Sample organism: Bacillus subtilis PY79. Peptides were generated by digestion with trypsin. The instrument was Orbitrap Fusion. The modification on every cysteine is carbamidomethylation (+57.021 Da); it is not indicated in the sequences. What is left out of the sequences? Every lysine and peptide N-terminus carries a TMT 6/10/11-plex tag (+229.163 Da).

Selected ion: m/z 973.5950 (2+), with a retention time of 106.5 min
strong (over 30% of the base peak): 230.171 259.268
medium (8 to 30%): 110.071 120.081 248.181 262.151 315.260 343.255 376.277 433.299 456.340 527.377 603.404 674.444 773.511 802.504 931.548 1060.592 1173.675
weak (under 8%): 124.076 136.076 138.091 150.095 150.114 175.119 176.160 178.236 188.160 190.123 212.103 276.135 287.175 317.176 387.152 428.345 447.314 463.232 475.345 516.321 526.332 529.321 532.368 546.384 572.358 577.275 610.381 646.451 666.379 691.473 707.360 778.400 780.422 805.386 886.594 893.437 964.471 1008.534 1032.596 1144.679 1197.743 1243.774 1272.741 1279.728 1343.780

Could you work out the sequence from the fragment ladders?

From precursor m/z 973.5950 and charge 2+, the neutral mass comes to 1945.175 Da.

The y series goes from the C-terminus, and its starting value is water plus a proton (19.018):
y1 376.277: +357.259 = K(+229.16)
y2 433.299: +57.022 = G
y3 532.368: +99.069 = V
y4 603.404: +71.036 = A
y6 773.511: +170.107 = a mass that would fit A + V, or G + L/I
y7 886.594: +113.083 = L/I
y9 1144.679: +258.085 = possibly E + E
Step from the final y ion to the whole peptide (MH+): 801.50 = a gap, not read here

In the b series, reading runs from the N-terminus and begins at a proton (1.007):
b1 343.255: +342.248 = L/I with the terminal +229.16
b2 456.340: +113.085 = L/I
b3 527.377: +71.037 = A
b4 674.444: +147.067 = F
b5 802.504: +128.060 = Q
b6 931.548: +129.044 = E
b7 1060.592: +129.044 = E
b8 1173.675: +113.083 = L/I
b9 1272.741: +99.066 = V
b10 1343.780: +71.039 = A

LIAFQEEIVAAVGK matches; calculated mass 1945.165 Da. Note that the steps do not separate L from I.

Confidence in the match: 90%
Labelled peaks: whole tag at 230.171, b1 at 343.255, b7 at 1060.592, b3 at 527.377, b4 at 674.444, b2 at 456.340, y2 at 433.299, y1 at 376.277, a1 at 315.260, y6 at 773.511, b8 at 1173.675, b5 at 802.504, b6 at 931.548, immonium F at 120.081, y4 at 603.404, b9 at 1272.741, y3 at 532.368, a2 at 428.345, a7 at 1032.596, a4 at 646.451, y9 at 1144.679, y7 at 886.594, b10 at 1343.780, int. FQ at 276.135, int. QEE at 387.152